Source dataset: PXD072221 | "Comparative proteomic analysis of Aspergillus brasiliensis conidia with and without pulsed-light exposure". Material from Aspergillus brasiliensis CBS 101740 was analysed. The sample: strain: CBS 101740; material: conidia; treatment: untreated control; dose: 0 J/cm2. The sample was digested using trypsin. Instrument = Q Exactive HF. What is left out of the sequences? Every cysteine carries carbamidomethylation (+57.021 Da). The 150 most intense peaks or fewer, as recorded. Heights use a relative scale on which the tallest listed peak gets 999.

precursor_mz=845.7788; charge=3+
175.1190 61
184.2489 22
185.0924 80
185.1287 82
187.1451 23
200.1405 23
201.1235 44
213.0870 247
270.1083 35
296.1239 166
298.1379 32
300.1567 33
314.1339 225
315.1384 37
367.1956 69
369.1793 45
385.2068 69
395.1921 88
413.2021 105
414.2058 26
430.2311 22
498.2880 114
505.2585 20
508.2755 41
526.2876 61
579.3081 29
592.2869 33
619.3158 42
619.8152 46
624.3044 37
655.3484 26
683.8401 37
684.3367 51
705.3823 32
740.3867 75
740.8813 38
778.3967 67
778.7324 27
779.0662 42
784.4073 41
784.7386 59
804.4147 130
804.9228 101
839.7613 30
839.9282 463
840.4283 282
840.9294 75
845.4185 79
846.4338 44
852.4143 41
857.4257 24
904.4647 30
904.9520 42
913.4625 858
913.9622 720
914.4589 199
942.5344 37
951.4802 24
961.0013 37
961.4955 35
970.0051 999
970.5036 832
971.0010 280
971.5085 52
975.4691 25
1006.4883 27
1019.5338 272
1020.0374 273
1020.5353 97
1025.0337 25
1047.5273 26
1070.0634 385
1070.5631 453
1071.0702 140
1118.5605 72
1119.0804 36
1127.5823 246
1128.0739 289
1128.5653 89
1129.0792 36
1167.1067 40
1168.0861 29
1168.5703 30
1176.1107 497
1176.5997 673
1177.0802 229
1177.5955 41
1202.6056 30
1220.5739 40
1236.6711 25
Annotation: y1 +R 175.1190 | y5 624.3044 | y10 2+ 619.3158 | y11 2+ +E 683.8401 | y12 2+ +L 740.3867 | y13 2+ +Q 804.4147 | y14 2+ +A 839.9282 | y15 2+ +F 913.4625 | y16 2+ +L 970.0051 | y17 2+ +V 1019.5338 | y18 2+ +T 1070.0634 | y19 2+ +D 1127.5823 | y20 2+ +P 1176.1107 | y20 3+ 784.4073 | b2 +AL 185.1287 | y15-H2O 2+ 904.4647 | y15-NH3 2+ 904.9520 | y16-H2O 2+ 961.0013 | y19-H2O 2+ 1118.5605 | y19-NH3 2+ 1119.0804 | y20-H2O 2+ 1167.1067 | b6-H2O 579.3081 | precursor-H2O 3+ 839.7613 | internal PD-CO 185.0924 | internal TV 201.1235 | internal PD 213.0870 | internal PDT-H2O 296.1239 | internal PDT 314.1339 | internal PDTV 413.2021 | internal PDTVL 526.2876 | internal PDT iso1 315.1384 | internal PDTV iso1 414.2058 | y10 2+ iso1 619.8152 | y11 2+ iso1 684.3367 | y20 3+ iso1 784.7386 | y13 2+ iso1 804.9228 | y14 2+ iso1 840.4283 | y14 2+ iso2 840.9294 | y15 2+ iso1 913.9622 | y15 2+ iso2 914.4589 | y16-H2O 2+ iso1 961.4955 | y16 2+ iso1 970.5036 | y16 2+ iso2 971.0010 | y16 2+ iso3 971.5085 | y17 2+ iso1 1020.0374 | y17 2+ iso2 1020.5353 | y18 2+ iso1 1070.5631 | y18 2+ iso2 1071.0702
Suggested sequence: ALPDTVLFAQLELTNRESQFSR - confident, 99%
Modifications: none; Elemental formula: C112H179N31O36; Explained intensity: 77%; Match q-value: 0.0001; Protein's organism: Aspergillus brasiliensis; Order taken from the database: A1-L2, L13-E17, S18-S21
Likely interfering peptide: AEVSDVANAVLDGADCVM(ox)LSGETAK, charge 3, m/z 846.73; its peaks: b3 300.1567 | y5 505.2585 | y7 705.3823 | y8 852.4143 | y9 951.4802